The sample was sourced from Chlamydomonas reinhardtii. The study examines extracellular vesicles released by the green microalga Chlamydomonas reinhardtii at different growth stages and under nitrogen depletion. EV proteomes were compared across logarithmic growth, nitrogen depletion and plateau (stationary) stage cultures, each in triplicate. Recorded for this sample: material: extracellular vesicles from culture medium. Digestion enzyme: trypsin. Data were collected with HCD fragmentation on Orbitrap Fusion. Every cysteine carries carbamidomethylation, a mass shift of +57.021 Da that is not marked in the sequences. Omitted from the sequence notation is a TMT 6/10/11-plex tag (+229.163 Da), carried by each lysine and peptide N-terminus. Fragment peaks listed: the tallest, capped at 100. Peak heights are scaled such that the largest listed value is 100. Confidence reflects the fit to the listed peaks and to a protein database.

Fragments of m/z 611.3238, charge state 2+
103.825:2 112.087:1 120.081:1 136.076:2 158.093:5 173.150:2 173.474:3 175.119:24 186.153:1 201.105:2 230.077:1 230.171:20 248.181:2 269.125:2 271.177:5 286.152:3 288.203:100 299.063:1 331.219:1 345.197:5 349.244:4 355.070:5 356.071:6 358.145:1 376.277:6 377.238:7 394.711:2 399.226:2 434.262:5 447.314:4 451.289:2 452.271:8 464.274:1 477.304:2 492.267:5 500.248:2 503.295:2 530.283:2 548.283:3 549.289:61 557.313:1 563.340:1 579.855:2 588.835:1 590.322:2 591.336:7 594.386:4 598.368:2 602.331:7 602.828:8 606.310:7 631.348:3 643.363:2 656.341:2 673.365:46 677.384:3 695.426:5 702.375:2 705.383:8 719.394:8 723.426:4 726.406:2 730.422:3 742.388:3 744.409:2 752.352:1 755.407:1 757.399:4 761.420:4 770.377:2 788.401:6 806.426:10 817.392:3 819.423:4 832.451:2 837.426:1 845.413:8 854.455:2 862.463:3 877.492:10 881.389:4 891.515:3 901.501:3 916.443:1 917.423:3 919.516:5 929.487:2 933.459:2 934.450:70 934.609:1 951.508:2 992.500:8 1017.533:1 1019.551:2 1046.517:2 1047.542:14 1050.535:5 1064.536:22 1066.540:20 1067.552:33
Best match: FGN(deam)GVNDLR
Chance of being right: 99%
Modifications: deamidation on N3; Formula: C50[13C]4H85N14[15N]O17; Error: -1.8 ppm; Backbone bonds with an ion: 8 of 8; From protein: Uncharacterized protein (CHLRE_06g298500v5, A0A2K3DQR9); Location: 635-643; Neutral mass: 1220.633 Da; Residues whose order the peaks leave open: none
Fragment annotation:
175.119 y1
288.203 y2
673.365 y6
845.413 y8
377.238 b1
434.262 b2
549.289 b3
606.310 b4
705.383 b5
819.423 b6
934.450 b7
1047.542 b8
158.093 y1-NH3
271.177 y2-NH3
500.248 y4-NH3
656.341 y6-NH3
770.377 y7-H2O
916.443 b7-H2O
917.423 b7-NH3
349.244 a1
677.384 a5
230.077 int. ND
112.087 R-NH3 immonium
120.081 F immonium
230.171 tag ion